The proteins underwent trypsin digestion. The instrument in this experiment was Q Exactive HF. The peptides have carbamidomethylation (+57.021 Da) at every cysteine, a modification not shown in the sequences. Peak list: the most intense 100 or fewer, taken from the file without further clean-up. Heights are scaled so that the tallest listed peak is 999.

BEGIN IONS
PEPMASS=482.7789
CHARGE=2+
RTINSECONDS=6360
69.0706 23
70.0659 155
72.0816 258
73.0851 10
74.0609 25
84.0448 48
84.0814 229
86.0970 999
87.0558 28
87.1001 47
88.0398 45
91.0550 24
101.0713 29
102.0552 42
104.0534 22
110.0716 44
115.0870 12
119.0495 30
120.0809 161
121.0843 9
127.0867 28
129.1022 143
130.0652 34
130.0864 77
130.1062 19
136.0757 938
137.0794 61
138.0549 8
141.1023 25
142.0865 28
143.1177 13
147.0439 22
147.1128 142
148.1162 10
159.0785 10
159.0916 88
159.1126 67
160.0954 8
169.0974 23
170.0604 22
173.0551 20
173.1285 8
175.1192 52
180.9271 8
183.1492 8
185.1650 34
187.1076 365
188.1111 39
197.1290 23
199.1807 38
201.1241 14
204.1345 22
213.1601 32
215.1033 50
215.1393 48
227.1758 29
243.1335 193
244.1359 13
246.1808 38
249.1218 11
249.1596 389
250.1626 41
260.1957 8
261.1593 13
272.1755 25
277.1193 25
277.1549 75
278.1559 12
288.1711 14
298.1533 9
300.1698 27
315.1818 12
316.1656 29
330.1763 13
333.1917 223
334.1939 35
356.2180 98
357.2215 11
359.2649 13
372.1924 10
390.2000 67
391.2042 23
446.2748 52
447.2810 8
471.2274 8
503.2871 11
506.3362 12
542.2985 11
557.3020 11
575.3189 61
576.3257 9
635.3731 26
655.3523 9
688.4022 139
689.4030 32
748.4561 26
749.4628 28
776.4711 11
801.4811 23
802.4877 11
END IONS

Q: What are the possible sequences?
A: YLIEIWK
Chance of being right: 99%

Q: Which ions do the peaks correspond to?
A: 147.1128 (y1); 333.1917 (y2); 446.2748 (y3); 575.3189 (y4); 688.4022 (y5); 801.4811 (y6); 277.1549 (b2); 129.1022 (y1-H2O); 130.0864 (y1-NH3); 315.1818 (y2-H2O); 316.1656 (y2-NH3); 557.3020 (y4-H2O); 249.1596 (a2); 199.1807 (int LI-CO); 215.1393 (int IE-CO); 227.1758 (int LI); 243.1335 (int IE); 272.1755 (int IW-CO); 300.1698 (int IW); 356.2180 (int LIE); 542.2985 (int IEIW); 84.0448 (imm. E-H2O); 84.0814 (imm. K-NH3); 86.0970 (imm. L/I); 102.0552 (imm. E); 136.0757 (imm. Y); 159.0916 (imm. W); 87.1001 (imm. L/I isotope); 130.1062 (y1-H2O isotope); 137.0794 (imm. Y isotope); 148.1162 (y1 isotope); 160.0954 (imm. W isotope); 244.1359 (int IE isotope); 250.1626 (a2 isotope); 278.1559 (b2 isotope); 334.1939 (y2 isotope); 357.2215 (int LIE isotope); 447.2810 (y3 isotope); 576.3257 (y4 isotope); 689.4030 (y5 isotope); 802.4877 (y6 isotope)

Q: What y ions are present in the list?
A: y1, y2, y3, y4, y5 and y6.

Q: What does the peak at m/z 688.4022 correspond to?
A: Peak m/z 688.4022 -> y5: the last 5 residues (IEIWK), charge 1+.